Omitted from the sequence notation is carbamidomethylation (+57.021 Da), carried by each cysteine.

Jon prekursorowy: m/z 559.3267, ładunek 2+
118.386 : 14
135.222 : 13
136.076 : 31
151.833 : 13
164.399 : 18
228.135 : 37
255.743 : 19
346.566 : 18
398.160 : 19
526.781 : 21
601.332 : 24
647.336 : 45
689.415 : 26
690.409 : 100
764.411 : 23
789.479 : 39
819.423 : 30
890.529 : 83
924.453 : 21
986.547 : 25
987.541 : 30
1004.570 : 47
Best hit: INTVTIQ[+0.9840]VTK
How sure: 85%
Close rivals: none close
Chemical formula: C49H88N12O17 | Precursor error: -0.2 ppm | Organism: Ferrimicrobium acidiphilum | Observed mass: 1116.639 Da | Stretches of unproven order: T5-K10
Explained peaks:
y6: 690.409
y7: 789.479
y8: 890.529
y9: 1004.570
b2: 228.135
y9-NH3: 987.541

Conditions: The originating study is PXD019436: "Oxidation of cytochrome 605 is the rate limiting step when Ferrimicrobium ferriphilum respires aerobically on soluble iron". The sample was taken from Ferrimicrobium acidiphilum DSM 19497. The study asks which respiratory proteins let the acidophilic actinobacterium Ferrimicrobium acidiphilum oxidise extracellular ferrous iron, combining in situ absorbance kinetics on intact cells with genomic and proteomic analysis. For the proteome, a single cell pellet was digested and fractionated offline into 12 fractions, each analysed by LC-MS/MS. Recorded for this sample: strain: DSM 19497; material: cells. Proteins were cut into peptides with trypsin. The instrument in this experiment was Orbitrap Fusion; ions were fragmented by HCD.